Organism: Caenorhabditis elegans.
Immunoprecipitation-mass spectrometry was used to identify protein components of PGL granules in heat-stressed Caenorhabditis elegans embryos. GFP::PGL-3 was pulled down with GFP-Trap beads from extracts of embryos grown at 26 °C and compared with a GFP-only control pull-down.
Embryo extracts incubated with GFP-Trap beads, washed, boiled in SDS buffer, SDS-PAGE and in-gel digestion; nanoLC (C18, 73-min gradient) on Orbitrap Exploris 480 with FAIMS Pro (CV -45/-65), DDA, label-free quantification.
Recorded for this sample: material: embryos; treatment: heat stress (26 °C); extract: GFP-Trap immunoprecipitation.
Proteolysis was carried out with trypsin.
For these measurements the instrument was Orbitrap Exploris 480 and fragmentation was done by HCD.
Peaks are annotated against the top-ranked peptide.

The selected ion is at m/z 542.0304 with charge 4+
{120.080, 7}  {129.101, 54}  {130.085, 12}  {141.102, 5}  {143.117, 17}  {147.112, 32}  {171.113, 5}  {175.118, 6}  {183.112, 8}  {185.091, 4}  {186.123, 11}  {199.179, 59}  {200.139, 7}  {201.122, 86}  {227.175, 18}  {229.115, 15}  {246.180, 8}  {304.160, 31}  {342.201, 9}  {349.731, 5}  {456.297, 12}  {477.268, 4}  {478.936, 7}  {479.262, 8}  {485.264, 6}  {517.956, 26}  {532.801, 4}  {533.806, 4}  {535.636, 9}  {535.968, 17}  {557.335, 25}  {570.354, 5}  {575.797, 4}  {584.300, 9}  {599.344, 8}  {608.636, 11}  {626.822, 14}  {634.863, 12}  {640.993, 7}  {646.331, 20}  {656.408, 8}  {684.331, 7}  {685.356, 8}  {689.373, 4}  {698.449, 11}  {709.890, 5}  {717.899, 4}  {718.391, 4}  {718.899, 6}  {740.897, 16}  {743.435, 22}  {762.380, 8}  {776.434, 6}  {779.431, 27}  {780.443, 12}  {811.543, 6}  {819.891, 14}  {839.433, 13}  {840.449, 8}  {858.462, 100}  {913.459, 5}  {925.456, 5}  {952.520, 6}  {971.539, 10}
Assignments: a2 201.122; y1-H2O 129.101; y1 147.112; y17(3+) 646.331; b2 229.115; y10(2+) 626.822; y14(2+) 819.891; y7 839.433; y1-NH3 130.085; y16(3+) 608.636; b3 342.201; y13(2+) 762.380; y11(2+) 684.331; y8 952.520; b9 913.459
Assignment: DLLGKDGVDYHIEQANHLK (0.99)
Mods: none
Chemical formula: C95H149N27O31
Theoretical neutral mass: 2164.0913 Da
Precursor error: +0.6 ppm
Cleavages seen: 9 of 18
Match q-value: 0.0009
Taxon: Caenorhabditis elegans
Order taken from the database: D1-L2, G4-K5, G7-V8, Y10-H11, E13-L18